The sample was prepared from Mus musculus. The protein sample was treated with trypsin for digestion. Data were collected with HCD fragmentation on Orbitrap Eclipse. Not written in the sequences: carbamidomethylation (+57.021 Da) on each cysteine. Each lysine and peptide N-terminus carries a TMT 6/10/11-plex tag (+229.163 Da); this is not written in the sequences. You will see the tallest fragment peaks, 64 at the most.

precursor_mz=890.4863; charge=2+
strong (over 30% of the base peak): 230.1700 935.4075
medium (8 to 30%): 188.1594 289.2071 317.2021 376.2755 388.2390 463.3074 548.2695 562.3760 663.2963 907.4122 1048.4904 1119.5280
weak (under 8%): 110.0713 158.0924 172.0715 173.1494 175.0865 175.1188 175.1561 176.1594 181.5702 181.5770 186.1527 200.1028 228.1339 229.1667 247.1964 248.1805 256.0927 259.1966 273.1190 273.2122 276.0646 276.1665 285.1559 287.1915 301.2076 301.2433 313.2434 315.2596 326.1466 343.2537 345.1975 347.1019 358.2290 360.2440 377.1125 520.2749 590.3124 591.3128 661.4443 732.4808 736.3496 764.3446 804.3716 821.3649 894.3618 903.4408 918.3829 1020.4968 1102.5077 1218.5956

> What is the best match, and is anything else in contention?
SACDTGNLAVVSK (prob. 99%)

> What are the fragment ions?
172.07 = internal GN; 228.13 = internal NL; 230.17 = whole tag; 273.12 = internal TGN; 276.06 = internal CD; 285.16 = internal GNL; 289.21 = a1; 317.20 = b1; 347.10 = internal ACD; 360.24 = a2; 376.28 = y1; 377.11 = internal CDT; 388.24 = b2; 463.31 = y2; 520.27 = a3; 548.27 = b3; 562.38 = y3; 661.44 = y4; 663.30 = b4; 732.48 = y5; 736.35 = a5; 764.34 = b5; 821.36 = b6; 907.41 = a7; 918.38 = b7-17; 935.41 = b7; 1020.50 = a8; 1048.49 = b8; 1102.51 = b9-17; 1119.53 = b9; 1218.60 = b10

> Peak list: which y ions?
y1, y2, y3, y4 and y5.